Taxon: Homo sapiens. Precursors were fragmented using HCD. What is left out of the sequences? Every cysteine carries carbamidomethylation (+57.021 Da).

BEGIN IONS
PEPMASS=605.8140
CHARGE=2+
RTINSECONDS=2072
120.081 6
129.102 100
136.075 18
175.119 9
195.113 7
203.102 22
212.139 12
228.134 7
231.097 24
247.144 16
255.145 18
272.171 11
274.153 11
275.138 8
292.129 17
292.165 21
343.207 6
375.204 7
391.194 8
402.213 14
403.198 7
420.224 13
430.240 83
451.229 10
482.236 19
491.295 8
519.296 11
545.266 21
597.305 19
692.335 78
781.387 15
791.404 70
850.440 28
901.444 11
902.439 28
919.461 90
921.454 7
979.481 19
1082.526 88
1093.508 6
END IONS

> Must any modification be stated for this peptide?
The answer is no.

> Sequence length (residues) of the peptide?
It contains 10 residues.

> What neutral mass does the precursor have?
First m/z − 1.00728, then × 2: 1209.613 Da.

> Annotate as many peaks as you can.
y(1) +R at 175.119, y(2) +P at 272.171, y(3) +A at 343.207, y(4) +S at 430.240, y(5) +D at 545.266, y(6) +F at 692.335, y(7) +V at 791.404, y(8) +Q at 919.461, y(9) +Y at 1082.526, b(2) +KY at 292.165, b(3) +Q at 420.224, b(4) +V at 519.296, b(6) +FD at 781.387, b(6) 2+ at 391.194, y(2)-NH3 at 255.145, y(8)-H2O at 901.444, y(8)-NH3 at 902.439, y(8)-H2O 2+ at 451.229, b(2)-H2O at 274.153, b(2)-NH3 at 275.138, b(3)-H2O at 402.213, b(3)-NH3 at 403.198, a(4) at 491.295, prec-NH3 2+ at 597.305, QV internal at 228.134, VF internal at 247.144, YQ internal at 292.129, QVF internal at 375.204, Imm-F at 120.081, Imm-Y at 136.075

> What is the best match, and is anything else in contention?
1. KYQVFDSAPR, probability 99%

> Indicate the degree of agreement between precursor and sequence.
Taking 605.8144 as the calculated m/z, the error equals -0.6 ppm.

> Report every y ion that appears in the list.
y1, y2, y3, y4, y5, y6, y7, y8 and y9.

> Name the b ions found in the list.
b2, b3, b4 and b6.

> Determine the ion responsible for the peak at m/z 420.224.
m/z 420.224 represents b(3), namely the first 3 residues (KYQ), charge 1+.